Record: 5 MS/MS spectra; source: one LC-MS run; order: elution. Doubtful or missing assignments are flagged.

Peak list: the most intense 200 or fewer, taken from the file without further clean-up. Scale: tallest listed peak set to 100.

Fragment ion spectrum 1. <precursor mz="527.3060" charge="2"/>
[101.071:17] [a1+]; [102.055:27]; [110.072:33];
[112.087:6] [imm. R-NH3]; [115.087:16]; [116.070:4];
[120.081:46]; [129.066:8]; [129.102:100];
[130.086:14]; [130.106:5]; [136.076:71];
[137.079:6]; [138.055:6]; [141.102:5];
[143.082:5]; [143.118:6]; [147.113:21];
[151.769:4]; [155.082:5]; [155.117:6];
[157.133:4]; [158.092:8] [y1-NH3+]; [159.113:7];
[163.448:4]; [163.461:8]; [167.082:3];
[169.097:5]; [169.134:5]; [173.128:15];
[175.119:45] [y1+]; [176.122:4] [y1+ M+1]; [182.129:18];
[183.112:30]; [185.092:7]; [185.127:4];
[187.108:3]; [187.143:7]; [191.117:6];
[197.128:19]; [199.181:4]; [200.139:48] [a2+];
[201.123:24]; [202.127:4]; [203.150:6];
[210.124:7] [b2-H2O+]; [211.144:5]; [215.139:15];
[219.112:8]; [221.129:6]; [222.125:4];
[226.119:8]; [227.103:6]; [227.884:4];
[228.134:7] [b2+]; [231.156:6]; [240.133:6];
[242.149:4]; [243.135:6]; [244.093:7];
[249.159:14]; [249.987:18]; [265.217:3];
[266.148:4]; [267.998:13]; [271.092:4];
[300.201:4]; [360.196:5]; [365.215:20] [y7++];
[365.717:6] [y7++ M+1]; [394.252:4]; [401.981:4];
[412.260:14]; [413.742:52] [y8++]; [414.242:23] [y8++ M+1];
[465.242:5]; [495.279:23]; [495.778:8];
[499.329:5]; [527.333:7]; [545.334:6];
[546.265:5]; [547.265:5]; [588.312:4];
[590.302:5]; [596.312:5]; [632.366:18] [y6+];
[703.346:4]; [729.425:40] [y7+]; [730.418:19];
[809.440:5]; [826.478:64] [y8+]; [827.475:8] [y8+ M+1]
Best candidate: QVPPSVSIAR 0.98
PTMs: none
Calculated mass: 1052.5978 Da
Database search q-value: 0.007
Residues whose order the peaks leave open: Q1-V2, S5-A9

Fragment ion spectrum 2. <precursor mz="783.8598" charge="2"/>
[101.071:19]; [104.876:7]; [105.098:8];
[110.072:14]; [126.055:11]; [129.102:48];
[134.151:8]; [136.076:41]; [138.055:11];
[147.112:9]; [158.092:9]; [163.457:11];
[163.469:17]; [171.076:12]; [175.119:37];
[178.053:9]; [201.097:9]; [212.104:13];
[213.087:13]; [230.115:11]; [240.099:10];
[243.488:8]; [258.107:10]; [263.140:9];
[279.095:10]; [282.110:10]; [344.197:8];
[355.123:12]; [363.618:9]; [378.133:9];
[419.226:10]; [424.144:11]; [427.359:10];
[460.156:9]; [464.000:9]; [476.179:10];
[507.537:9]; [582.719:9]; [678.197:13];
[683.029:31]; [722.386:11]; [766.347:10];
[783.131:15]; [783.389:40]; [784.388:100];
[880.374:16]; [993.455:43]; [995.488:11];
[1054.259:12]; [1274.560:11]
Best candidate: no confident match

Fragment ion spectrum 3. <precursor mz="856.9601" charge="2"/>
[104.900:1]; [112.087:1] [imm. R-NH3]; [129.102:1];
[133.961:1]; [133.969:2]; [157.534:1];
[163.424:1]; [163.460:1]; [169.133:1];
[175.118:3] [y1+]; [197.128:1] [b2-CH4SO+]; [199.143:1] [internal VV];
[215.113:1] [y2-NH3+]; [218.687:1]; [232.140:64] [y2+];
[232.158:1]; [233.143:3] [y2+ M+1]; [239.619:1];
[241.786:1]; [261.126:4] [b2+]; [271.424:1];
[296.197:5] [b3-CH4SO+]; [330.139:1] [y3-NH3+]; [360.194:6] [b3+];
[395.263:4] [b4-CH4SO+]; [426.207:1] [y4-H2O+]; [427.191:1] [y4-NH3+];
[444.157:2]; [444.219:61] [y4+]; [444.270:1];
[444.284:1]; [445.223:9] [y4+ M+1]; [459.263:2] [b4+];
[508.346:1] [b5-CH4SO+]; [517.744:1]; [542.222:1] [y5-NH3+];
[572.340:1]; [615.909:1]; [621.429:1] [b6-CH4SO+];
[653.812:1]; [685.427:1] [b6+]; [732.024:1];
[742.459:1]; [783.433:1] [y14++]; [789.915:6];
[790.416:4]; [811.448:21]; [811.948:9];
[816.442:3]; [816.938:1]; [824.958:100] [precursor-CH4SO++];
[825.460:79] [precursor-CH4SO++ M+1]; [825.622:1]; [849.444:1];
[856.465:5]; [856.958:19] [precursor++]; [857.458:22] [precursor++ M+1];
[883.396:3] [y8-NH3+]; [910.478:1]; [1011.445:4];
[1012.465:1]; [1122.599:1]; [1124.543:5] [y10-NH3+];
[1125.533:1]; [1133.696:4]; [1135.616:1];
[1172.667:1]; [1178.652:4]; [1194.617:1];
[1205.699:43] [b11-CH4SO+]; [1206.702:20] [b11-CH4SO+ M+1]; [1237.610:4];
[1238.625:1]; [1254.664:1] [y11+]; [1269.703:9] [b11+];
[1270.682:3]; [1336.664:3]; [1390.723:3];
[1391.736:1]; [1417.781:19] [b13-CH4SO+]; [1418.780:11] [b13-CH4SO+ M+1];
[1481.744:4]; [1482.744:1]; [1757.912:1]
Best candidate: M(+15.99)LVVLLQANRDPDGR 0.90
PTMs: oxidation on M1
Calculated mass: 1711.9039 Da
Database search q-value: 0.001
Residues whose order the peaks leave open: Q7-D11, P12-D13

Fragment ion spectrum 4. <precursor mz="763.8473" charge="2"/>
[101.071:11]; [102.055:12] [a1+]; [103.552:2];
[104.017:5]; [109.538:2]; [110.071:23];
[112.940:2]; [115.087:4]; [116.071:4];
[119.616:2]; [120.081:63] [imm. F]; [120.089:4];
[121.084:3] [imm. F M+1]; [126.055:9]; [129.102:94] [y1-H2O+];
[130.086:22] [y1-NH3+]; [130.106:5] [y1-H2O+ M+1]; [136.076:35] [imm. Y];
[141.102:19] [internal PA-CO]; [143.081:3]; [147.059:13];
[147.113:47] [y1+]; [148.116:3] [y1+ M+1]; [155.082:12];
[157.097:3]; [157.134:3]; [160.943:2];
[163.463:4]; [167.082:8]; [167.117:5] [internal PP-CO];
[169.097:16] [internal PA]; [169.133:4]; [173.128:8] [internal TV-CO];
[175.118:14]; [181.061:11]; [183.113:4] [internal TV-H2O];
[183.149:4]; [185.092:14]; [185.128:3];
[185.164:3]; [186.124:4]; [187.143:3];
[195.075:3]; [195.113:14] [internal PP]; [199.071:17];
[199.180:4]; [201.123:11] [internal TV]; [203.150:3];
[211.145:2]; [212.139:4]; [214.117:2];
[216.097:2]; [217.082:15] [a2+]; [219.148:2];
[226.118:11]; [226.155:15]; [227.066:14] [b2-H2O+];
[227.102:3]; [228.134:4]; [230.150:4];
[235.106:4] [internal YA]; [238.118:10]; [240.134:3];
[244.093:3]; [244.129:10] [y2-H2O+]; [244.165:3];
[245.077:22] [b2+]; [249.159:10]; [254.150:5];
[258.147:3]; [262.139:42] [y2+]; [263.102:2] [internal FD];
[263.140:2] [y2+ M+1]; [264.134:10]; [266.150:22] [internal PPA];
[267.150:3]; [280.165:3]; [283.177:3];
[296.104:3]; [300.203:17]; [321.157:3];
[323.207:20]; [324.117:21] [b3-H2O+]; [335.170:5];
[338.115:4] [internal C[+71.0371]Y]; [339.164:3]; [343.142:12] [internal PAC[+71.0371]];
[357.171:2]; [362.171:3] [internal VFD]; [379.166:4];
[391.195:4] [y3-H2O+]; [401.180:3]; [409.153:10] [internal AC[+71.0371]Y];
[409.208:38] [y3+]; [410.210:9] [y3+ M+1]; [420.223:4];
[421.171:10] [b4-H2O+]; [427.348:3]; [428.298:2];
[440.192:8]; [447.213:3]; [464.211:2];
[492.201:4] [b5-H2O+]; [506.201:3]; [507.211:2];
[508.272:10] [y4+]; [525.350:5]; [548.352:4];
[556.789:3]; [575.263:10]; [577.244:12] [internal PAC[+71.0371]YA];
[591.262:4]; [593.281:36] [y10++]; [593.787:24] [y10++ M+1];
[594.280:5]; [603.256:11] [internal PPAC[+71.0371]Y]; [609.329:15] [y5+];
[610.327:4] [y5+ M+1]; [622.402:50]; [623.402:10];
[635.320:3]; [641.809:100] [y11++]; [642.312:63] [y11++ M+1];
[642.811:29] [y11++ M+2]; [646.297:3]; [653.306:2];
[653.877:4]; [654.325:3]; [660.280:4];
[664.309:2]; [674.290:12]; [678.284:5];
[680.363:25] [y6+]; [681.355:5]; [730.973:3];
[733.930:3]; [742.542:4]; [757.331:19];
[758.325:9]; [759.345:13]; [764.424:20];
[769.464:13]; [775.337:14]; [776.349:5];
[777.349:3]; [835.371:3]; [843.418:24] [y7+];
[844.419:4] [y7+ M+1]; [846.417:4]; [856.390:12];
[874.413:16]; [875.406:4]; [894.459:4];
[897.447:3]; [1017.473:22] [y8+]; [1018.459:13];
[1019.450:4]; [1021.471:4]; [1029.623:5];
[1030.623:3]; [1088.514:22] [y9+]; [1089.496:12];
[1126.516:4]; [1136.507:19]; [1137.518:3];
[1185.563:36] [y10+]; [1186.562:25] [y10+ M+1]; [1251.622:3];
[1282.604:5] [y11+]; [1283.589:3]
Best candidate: EDPPAC[+71.0371]YATVFDK 0.90

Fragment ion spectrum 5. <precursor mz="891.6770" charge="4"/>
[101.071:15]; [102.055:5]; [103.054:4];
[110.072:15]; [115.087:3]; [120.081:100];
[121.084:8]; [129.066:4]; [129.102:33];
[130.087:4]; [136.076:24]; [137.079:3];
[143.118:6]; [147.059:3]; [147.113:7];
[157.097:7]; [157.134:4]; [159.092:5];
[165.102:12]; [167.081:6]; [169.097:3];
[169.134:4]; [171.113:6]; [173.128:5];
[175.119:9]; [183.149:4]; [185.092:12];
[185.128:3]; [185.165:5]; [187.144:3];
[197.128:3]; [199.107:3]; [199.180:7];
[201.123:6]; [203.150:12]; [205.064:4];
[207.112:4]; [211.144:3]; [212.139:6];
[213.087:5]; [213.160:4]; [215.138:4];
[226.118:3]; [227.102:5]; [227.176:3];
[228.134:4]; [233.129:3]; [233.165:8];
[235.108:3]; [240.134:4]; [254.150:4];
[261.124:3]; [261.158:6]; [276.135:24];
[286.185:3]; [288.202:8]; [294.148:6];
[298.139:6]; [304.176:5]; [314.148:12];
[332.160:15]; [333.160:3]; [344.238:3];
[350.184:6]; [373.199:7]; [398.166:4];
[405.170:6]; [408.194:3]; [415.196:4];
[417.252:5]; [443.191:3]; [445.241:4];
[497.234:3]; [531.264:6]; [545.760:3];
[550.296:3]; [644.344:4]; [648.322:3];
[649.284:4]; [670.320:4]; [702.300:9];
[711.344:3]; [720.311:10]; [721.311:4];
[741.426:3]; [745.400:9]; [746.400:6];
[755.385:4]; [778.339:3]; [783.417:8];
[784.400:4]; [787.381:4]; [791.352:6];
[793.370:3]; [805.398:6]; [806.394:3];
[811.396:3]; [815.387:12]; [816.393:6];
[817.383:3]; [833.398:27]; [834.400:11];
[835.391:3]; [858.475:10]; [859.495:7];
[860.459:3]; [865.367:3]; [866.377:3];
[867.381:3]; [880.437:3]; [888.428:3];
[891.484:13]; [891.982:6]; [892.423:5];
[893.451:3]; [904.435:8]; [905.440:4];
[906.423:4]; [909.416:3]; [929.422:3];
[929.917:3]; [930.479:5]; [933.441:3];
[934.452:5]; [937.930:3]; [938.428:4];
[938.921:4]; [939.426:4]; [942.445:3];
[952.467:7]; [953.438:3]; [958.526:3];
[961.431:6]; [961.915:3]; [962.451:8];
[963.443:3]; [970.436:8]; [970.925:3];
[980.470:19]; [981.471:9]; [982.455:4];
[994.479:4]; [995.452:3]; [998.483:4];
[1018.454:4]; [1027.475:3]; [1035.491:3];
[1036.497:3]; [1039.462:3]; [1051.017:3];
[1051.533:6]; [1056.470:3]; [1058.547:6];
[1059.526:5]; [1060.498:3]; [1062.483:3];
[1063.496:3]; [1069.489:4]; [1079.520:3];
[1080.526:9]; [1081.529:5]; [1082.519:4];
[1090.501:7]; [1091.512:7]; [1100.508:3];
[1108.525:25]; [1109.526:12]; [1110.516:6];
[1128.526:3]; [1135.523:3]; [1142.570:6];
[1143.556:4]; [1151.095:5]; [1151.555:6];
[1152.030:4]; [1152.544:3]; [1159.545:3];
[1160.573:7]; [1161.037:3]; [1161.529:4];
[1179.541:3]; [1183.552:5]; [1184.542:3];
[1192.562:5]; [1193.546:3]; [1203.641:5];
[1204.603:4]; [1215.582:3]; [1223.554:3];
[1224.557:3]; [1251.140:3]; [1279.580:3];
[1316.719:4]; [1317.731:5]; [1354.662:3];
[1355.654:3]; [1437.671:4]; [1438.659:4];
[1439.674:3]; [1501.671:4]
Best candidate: none found

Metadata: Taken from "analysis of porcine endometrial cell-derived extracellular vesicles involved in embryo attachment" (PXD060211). The sample was taken from Sus scrofa domesticus. Experimental condition: strain: primary endometrial cells; material: extracellular vesicles from cell culture medium; medium: DMEM without fetal bovine serum. For digestion, trypsin was used. Mass spectrometer: Q Exactive.